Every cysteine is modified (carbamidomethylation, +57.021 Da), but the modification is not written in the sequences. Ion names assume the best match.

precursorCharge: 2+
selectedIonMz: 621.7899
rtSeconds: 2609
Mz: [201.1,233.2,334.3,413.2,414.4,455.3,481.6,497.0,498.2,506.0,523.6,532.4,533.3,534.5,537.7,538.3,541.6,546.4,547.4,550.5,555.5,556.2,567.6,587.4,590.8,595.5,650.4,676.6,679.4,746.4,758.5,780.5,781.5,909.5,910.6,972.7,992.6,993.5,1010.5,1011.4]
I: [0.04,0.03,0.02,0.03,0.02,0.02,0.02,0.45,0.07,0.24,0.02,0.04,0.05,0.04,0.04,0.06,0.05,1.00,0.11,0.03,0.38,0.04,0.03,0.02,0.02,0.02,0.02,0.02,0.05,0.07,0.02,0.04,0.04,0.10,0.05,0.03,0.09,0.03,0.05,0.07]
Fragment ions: 233.2 is y2+; 334.3 is y3+; 497.0 is b4+ or b8-H2O++; 506.0 is b8++; 546.4 is b9-H2O++; 555.5 is b9++; 746.4 is y6+; 780.5 is b6+; 909.5 is b7+; 910.6 is b7+ isotope; 972.7 is y8+; 992.6 is b8-H2O+; 1010.5 is b8+
ID: RNPEPWETVD
How sure: 0.99
Competing matches: n/a
Modifications: none; Elemental formula: C54H79N15O19; Backbone bonds with an ion: 6 of 9; Observed mass: 1241.565 Da

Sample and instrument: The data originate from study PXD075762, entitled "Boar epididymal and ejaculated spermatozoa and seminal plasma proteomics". Organism of origin: Sus scrofa domesticus. SDS protein extraction, SDS-PAGE (4-20%) cut into 20 bands, in-gel digestion, C18 zip-tip cleanup; nanoLC (PepMap C18 50 cm, 90 min gradient) on LTQ Orbitrap Velos, positive DDA top-20 CID. Recorded for this sample: strain: Pietrain; material: ejaculated spermatozoa; health: mature fertile; fraction: gel band 19; extract: SDS extraction, SDS-PAGE in-gel tryptic digest. Enzyme used for proteolysis: trypsin. Spectra were acquired by CID fragmentation; the instrument was LTQ Orbitrap Velos. Low-resolution MS/MS; allow 0.5 m/z on fragment masses.